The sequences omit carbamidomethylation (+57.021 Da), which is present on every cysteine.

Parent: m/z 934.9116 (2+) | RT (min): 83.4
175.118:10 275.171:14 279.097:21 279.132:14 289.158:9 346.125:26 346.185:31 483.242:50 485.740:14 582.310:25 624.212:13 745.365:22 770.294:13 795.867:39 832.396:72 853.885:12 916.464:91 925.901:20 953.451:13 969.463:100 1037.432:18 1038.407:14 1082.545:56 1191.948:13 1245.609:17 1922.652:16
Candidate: YDTEDYLHSYVHGGGR (0.99)
PTMs: none; Share of listed intensity explained: 71%; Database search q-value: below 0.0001; Organism: Aquifex aeolicus; Precursor neutral mass: 1867.809 Da; Order not fixed by the main ion series: Y1-D2, T3-D5
Assignments:
175.118,y1
279.097,b2
289.158,y3
346.125,int. DTE
346.185,y4
483.242,y5
582.310,y6
624.212,b5
745.365,y7
795.867,y14²⁺
832.396,y8
925.901,prec-H2O²⁺
969.463,y9
1037.432,b8
1082.545,y10
1245.609,y11

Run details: Sample organism: Aquifex aeolicus. Conditions of this sample: strain: VF5; material: cells; medium: SME mineral medium with thiosulfate under H2/CO2; time: late exponential phase; extract: total protein extract (5% SDS), S-Trap digestion. enzyme=trypsin. The instrument was Q Exactive, and the fragmentation method was HCD.